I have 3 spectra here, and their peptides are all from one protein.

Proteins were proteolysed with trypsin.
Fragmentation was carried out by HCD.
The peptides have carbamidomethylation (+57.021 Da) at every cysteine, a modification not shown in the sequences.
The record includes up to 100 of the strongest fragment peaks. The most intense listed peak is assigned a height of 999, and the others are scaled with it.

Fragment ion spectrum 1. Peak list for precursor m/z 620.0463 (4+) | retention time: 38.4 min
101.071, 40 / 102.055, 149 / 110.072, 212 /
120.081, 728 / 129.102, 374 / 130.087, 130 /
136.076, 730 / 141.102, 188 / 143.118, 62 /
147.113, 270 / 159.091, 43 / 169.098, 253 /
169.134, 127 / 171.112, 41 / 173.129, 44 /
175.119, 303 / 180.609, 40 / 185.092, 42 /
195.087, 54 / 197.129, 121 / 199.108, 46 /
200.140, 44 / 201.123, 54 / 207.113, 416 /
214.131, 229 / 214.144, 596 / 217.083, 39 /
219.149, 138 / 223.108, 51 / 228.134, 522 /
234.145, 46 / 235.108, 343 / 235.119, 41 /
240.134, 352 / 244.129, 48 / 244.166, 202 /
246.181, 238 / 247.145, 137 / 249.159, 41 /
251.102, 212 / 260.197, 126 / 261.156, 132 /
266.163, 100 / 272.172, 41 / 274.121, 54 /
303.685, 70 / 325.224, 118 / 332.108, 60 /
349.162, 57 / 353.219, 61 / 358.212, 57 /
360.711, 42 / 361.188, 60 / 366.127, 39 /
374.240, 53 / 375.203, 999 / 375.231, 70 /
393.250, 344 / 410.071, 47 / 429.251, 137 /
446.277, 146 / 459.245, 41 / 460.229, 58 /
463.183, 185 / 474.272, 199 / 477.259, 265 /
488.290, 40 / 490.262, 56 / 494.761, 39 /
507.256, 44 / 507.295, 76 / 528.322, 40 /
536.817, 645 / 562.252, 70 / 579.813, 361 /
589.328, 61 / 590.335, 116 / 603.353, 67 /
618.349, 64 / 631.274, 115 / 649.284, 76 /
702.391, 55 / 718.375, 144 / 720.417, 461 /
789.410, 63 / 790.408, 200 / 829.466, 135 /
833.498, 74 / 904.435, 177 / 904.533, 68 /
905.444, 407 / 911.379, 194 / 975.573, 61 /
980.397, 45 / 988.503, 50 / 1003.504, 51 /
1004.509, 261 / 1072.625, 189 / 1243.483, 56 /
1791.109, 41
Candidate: VPSYDSFDSEDYPAALPNHKPK
Confidence: 0.99
Other possibilities: n/a
Identified fragments: 147.113 is y1, 244.166 is y2, 720.417 is y6, 360.711 is y6++, 833.498 is y7, 904.533 is y8, 975.573 is y9, 488.290 is y9++, 1072.625 is y10, 536.817 is y10++, 358.212 is y10+++, 618.349 is y11++, 197.129 is b2, 562.252 is b5, 649.284 is b6, 911.379 is b8, 129.102 is y1-H2O, 130.087 is y1-NH3, 631.274 is b6-H2O, 980.397 is b9-H2O, 169.134 is a2, 240.134 is internal PAA, 332.108 is internal DSE, 349.162 is internal PNH, 353.219 is internal PAAL, 366.127 is internal SYD, 463.183 is internal PSYD, 477.259 is internal PNHK, 102.055 is imm E, 110.072 is imm H, 120.081 is imm F, 136.076 is imm Y

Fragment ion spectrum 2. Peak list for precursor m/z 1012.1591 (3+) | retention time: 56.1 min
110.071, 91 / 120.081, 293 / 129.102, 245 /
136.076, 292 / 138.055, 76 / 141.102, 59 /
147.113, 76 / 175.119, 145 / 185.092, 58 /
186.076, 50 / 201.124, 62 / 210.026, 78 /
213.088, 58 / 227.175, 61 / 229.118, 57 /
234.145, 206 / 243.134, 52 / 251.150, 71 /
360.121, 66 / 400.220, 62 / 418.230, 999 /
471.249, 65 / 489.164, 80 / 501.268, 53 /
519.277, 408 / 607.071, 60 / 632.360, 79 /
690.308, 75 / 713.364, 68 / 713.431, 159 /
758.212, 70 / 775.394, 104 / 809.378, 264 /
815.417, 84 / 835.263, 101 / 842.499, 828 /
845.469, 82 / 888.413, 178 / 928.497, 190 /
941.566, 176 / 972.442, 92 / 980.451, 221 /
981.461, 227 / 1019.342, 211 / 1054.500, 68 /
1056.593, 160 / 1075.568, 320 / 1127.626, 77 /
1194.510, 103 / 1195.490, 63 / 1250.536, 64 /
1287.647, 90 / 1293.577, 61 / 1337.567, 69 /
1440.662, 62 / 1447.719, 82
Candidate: TEKVDLELFPSPDM[Oxidation]ECADVPLLTPSSK
Confidence: 0.99
Other possibilities: n/a
Identified fragments: 147.113 is y1, 234.145 is y2, 418.230 is y4, 519.277 is y5, 632.360 is y6, 842.499 is y8, 941.566 is y9, 1056.593 is y10, 1127.626 is y11, 888.413 is y16++, 980.451 is y18++, 815.417 is b7, 928.497 is b8, 1075.568 is b9, 129.102 is y1-H2O, 400.220 is y4-H2O, 501.268 is y5-H2O, 213.088 is b2-H2O, 185.092 is internal PS, 201.124 is internal DL-CO, 227.175 is internal LL, 229.118 is internal DL, 243.134 is internal LE, 360.121 is internal PDM[Oxidation], 471.249 is internal DLEL, 489.164 is internal PDM[Oxidation]E, 120.081 is imm F

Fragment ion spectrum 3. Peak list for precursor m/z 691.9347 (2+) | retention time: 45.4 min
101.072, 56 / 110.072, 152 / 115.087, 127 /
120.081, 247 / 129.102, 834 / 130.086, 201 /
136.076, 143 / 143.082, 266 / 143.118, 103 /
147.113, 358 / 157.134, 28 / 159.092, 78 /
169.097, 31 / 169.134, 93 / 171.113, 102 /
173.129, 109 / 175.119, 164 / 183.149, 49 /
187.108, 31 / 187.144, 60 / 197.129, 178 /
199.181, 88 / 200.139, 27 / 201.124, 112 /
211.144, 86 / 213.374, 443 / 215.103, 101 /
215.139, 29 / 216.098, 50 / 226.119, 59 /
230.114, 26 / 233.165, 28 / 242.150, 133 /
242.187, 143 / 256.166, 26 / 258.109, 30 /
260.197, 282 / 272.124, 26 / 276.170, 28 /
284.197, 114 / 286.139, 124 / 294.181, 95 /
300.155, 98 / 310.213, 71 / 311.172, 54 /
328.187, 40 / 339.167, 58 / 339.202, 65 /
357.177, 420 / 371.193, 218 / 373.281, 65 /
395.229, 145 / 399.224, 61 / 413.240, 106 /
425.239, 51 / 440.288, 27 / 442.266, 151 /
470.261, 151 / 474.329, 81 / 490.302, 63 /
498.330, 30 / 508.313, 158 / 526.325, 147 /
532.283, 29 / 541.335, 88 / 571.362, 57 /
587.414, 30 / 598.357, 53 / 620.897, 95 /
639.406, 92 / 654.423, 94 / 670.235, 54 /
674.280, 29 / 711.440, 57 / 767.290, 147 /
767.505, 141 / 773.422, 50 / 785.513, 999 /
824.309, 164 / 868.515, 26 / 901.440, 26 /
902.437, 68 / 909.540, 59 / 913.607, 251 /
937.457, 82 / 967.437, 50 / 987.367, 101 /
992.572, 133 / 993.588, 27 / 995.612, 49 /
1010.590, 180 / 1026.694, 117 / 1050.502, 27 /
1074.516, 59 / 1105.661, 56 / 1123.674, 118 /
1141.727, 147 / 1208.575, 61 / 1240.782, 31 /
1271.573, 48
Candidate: AAVDLKPTLTIIK
Confidence: 0.99
Other possibilities: n/a
Identified fragments: 147.113 is y1, 260.197 is y2, 373.281 is y3, 474.329 is y4, 587.414 is y5, 785.513 is y7, 913.607 is y8, 1026.694 is y9, 1141.727 is y10, 571.362 is y10++, 1240.782 is y11, 620.897 is y11++, 143.082 is b2, 242.150 is b3, 357.177 is b4, 470.261 is b5, 598.357 is b6, 909.540 is b9, 1010.590 is b10, 1123.674 is b11, 129.102 is y1-H2O, 130.086 is y1-NH3, 242.187 is y2-H2O, 767.505 is y7-H2O, 339.167 is b4-H2O, 339.202 is b7-H2O++, 992.572 is b10-H2O, 1105.661 is b11-H2O, 115.087 is a2, 442.266 is a5, 143.118 is internal AV-CO, 171.113 is internal AV, 187.108 is internal VD-CO, 187.144 is internal TL-CO, 197.129 is internal TL-H2O, 215.103 is internal VD, 215.139 is internal TL, 286.139 is internal AVD, 328.187 is internal VDL, 399.224 is internal AVDL, 413.240 is internal PTLT, 440.288 is internal LKPT, 526.325 is internal PTLTI, 639.406 is internal PTLTII

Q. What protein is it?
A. Protein C-ets-1 (ETS1, P14921, Homo sapiens).

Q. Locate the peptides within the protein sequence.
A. AAVDLKPTLTIIK (3-15), TEKVDLELFPSPDMECADVPLLTPSSK (16-42), VPSYDSFDSEDYPAALPNHKPK (280-301).

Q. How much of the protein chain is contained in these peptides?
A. The peptides cover 62 of the 441 residues, i.e. 14%.